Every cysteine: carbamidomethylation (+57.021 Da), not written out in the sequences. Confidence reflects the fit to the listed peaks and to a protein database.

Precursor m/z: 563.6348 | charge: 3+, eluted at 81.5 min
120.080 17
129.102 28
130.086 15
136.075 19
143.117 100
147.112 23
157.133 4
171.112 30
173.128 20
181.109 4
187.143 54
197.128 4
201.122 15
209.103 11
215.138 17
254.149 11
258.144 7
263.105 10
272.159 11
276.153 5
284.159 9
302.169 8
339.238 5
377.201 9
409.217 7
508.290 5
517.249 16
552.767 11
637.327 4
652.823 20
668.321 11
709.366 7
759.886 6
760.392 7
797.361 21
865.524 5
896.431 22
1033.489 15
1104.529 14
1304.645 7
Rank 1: GITISIAHVEYQTEK [0.99]
PTMs: none; Formula: C75H121N19O25; Monoisotopic mass: 1687.8781 Da; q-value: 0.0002; Measured neutral mass: 1687.883 Da; Order taken from the database: G1-I2, S5-I6, Y11-Q12
Ions assigned: {"129.102": "y1-H2O", "130.086": "y1-NH3", "136.075": "imm. Y", "143.117": "a2", "147.112": "y1", "171.112": "b2", "173.128": "internal IS-CO", "181.109": "internal AH-CO", "187.143": "internal IT-CO", "197.128": "internal IT-H2O", "201.122": "internal IS", "209.103": "internal AH", "215.138": "internal IT", "254.149": "b3-H2O", "258.144": "y2-H2O", "272.159": "b3", "276.153": "y2", "284.159": "internal TIS-H2O", "302.169": "internal TIS", "377.201": "y3", "409.217": "internal SIAH", "517.249": "y8²⁺", "552.767": "y9²⁺", "652.823": "y11²⁺", "668.321": "y5", "709.366": "y12²⁺", "759.886": "y13²⁺", "760.392": "y13²⁺ 13C", "797.361": "y6", "896.431": "y7", "1033.489": "y8", "1104.529": "y9", "1304.645": "y11"}

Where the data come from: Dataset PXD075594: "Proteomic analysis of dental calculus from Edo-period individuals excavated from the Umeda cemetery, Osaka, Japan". Cleavage enzyme: trypsin. Run on Q Exactive Plus, fragmented with HCD.